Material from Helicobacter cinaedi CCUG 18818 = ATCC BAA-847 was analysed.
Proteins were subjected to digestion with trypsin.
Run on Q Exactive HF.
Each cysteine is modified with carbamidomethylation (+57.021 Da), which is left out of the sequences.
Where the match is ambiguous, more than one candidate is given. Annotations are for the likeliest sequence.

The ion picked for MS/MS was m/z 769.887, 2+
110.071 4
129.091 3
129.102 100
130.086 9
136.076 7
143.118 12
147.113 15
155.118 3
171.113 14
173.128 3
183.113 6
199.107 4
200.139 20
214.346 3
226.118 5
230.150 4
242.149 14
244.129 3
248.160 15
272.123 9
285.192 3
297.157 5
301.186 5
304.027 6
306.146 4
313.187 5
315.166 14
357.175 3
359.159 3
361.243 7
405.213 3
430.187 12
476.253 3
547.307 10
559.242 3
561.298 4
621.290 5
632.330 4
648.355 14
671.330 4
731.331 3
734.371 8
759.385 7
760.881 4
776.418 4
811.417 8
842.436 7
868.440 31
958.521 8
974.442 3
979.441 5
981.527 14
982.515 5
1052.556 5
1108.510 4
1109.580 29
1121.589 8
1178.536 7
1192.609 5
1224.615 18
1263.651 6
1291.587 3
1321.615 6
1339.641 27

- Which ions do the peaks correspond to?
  {"129.102": "y1-H2O", "130.086": "y1-NH3", "136.076": "imm(Y)", "143.118": "int(LG-CO)", "147.113": "y1", "171.113": "int(LG)", "183.113": "b2-NH3", "200.139": "b2", "230.150": "y2-H2O", "242.149": "int(GAL)", "244.129": "int(KD)", "248.160": "y2", "297.157": "b3-H2O", "315.166": "b3", "357.175": "int(N[Deamidated]GAL)", "359.159": "int(KDN[Deamidated])", "361.243": "y3", "405.213": "int(ALGY)", "430.187": "b4", "547.307": "y5", "648.355": "y6", "671.330": "b7", "734.371": "y14²⁺", "760.881": "prec-H2O²⁺", "811.417": "y7", "868.440": "y8", "981.527": "y9", "1052.556": "y10", "1109.580": "y11", "1178.536": "b12", "1224.615": "y12", "1321.615": "y13-H2O", "1339.641": "y13"}

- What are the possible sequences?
  AKDN[Deamidated]GALGYTGEITK
Estimated probability: 0.99
Other candidates: n/a

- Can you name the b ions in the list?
  b2, b3, b4, b7 and b12.

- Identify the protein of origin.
  Acetylglutamate kinase (argB, A0AAI8QHP4), residues 134 to 148.

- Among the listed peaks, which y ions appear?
  y1, y2, y3, y5, y6, y7, y8, y9, y10, y11, y12, y13 and y14.